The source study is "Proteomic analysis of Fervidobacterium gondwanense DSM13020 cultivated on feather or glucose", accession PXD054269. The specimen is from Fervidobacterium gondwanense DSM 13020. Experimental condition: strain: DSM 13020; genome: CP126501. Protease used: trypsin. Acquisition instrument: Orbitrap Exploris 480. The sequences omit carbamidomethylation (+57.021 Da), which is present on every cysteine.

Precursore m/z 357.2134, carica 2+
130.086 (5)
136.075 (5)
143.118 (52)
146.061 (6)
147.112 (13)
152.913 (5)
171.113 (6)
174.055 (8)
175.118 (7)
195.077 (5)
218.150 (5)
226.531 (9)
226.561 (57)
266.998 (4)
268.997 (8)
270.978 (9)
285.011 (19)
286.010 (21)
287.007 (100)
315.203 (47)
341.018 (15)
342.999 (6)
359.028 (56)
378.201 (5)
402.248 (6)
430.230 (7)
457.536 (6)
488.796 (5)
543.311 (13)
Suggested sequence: GIIDPAK
Estimated confidence: high
Formula: C32H56N8O10 | Error: +0.4 ppm | Intensity explained: 29% | Organism: Fervidobacterium gondwanense | Stretches of unproven order: G1-I2
Fragment annotation: y1 +K 147.112 | y2 +A 218.150 | y3 +P 315.203 | y4 +D 430.230 | y5 +I 543.311 | b2 +GI 171.113 | y1-NH3 130.086 | a2 143.118